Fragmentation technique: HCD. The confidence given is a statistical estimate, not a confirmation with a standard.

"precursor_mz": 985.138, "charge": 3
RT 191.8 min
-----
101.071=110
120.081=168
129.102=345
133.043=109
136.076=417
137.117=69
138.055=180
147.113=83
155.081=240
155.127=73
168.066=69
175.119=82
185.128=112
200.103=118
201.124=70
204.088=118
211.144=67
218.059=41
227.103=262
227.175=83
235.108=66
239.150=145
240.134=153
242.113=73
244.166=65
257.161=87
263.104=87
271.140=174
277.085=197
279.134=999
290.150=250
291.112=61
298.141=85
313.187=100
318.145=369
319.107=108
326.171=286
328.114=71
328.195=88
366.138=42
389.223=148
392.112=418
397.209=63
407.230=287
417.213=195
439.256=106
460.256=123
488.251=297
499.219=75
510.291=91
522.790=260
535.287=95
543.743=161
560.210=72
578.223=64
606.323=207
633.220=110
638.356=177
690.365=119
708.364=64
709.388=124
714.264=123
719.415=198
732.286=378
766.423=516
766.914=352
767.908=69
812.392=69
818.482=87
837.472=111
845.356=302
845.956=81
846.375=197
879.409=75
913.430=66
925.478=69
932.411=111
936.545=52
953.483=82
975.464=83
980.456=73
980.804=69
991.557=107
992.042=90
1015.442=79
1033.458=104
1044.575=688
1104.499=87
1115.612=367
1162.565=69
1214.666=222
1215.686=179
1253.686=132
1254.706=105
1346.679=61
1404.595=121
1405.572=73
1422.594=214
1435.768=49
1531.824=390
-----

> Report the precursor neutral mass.
Take the m/z, subtract 1.00728, multiply what remains by 3, and you get 2952.392 Da.

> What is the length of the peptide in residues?
28 residues.

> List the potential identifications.
M(ox)EDPGSVLSTAC(cam)GTPGYVAPEVLAQKPY [99%]

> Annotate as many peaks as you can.
101.071 (imm. Q), 133.043 (imm. C(cam)), 136.076 (imm. Y), 155.081 (internal PG), 185.128 (internal LA), 200.103 (internal AQ), 201.124 (internal LS), 218.059 (internal C(cam)G), 227.103 (internal PE), 242.113 (internal PGS), 257.161 (internal QK), 277.085 (b2), 279.134 (y2), 298.141 (internal APE), 313.187 (internal LAQ), 318.145 (internal PGY), 319.107 (internal C(cam)GT), 326.171 (internal PEV), 328.114 (b3-64), 392.112 (b3), 397.209 (internal VAPE), 407.230 (y3), 417.213 (internal PGYV), 439.256 (internal PEVL), 488.251 (internal PGYVA), 510.291 (internal PEVLA), 522.790 (y9^2), 535.287 (y4), 606.323 (y5), 633.220 (b6), 638.356 (internal PEVLAQ), 714.264 (b7-18), 719.415 (y6), 732.286 (b7), 766.423 (y14^2), 818.482 (y7), 845.356 (b8), 925.478 (y17^2), 932.411 (b9), 1015.442 (b10-18), 1033.458 (b10), 1044.575 (y9), 1104.499 (b11), 1115.612 (y10), 1214.666 (y11), 1404.595 (b14-18), 1422.594 (b14), 1531.824 (y14)

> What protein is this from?
Calcium/calmodulin-dependent protein kinase type 1 (CAMK1, Q14012), residues 168 to 195.

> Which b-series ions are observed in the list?
b2, b3, b6, b7, b8, b9, b10, b11 and b14.

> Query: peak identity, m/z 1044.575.
m/z 1044.575 is y9: the last 9 residues (PEVLAQKPY), charge 1+.

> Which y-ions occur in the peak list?
y2, y3, y4, y5, y6, y7, y9, y10, y11, y14 and y17.